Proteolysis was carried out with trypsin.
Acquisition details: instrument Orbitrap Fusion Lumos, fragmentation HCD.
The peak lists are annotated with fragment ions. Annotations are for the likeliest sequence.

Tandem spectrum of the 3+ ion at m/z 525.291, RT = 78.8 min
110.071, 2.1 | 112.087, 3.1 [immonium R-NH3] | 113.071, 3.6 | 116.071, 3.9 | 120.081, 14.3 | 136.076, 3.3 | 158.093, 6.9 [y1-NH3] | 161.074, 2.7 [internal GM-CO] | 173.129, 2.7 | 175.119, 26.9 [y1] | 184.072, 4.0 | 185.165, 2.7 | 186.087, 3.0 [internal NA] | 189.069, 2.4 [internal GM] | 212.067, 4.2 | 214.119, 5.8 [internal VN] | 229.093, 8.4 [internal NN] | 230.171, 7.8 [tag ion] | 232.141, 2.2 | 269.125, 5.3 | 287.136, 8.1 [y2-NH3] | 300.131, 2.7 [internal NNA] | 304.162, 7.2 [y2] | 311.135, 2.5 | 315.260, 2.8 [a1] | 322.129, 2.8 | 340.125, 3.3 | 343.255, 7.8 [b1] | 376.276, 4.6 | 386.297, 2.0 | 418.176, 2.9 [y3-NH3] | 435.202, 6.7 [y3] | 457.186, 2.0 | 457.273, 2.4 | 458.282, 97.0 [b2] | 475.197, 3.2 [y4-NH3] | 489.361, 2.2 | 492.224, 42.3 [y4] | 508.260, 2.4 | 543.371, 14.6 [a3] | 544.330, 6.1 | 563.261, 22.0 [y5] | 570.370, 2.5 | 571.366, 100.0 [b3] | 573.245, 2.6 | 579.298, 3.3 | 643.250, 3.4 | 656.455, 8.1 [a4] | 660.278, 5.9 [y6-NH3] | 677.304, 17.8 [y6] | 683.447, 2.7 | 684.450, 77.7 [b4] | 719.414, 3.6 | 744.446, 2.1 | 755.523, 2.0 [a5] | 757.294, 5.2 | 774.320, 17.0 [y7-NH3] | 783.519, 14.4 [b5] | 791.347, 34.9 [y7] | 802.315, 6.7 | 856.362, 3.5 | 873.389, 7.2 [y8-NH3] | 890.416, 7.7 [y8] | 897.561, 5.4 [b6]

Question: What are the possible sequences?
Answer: [+229.1629]-LDILVNNAGMER, 99%

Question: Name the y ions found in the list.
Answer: y1, y2, y3, y4, y5, y6, y7 and y8.